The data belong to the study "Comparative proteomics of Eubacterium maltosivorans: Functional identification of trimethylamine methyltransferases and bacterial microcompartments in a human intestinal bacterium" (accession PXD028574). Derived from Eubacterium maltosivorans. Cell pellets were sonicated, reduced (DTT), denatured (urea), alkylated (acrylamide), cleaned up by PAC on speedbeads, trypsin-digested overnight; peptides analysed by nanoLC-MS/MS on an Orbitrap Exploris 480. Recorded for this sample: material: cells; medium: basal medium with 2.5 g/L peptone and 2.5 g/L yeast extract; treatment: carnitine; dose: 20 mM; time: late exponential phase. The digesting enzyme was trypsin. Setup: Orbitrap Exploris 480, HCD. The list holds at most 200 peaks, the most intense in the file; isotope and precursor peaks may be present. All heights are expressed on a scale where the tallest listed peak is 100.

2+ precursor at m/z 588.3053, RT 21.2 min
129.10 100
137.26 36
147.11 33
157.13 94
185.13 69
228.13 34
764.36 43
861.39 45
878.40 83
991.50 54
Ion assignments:
ion	m/z
y(1) +K	147.11
y(6)	764.36
y(7) +N	878.40
b(2) +AL	185.13
y(1)-H2O	129.10
a(2)	157.13
internal-LN	228.13
Best match: ALLNC(pam)LESNK
Conf.: 0.35